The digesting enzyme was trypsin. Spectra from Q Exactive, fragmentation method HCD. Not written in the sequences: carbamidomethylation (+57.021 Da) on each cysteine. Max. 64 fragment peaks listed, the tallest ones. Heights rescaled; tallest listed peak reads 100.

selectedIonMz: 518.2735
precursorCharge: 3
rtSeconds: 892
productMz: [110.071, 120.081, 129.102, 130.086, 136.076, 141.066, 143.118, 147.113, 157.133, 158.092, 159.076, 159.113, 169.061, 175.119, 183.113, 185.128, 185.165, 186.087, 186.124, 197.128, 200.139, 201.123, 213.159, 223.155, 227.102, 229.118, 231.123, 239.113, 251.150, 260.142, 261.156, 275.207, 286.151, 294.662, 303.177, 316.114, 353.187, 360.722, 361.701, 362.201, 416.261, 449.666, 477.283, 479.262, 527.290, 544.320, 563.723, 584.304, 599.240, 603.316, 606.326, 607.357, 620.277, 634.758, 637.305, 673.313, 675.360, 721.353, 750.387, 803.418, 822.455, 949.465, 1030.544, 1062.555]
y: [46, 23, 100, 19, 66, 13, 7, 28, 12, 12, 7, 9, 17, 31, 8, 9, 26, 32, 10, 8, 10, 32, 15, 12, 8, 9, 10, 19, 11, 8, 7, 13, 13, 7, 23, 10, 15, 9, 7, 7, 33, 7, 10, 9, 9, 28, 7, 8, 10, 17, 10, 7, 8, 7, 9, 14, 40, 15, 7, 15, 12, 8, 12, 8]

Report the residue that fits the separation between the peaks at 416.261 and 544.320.
The gap amounts to 128.059; the matching residue is glutamine (Q) at residue mass 128.059.

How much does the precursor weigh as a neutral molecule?
1551.799 Da, calculated as (m/z − 1.00728) × 3.

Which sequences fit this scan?
ANVTHNIQMQLQR [0.99]

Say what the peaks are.
* 175.119 = y1
* 303.177 = y2
* 416.261 = y3
* 544.320 = y4
* 675.360 = y5
* 803.418 = y6
* 1030.544 = y8
* 584.304 = y9²⁺
* 186.087 = b2
* 637.305 = b6
* 750.387 = b7
* 286.151 = y2-NH3
* 527.290 = y4-NH3
* 169.061 = b2-NH3
* 620.277 = b6-NH3
* 158.092 = a2
* 110.071 = Imm-H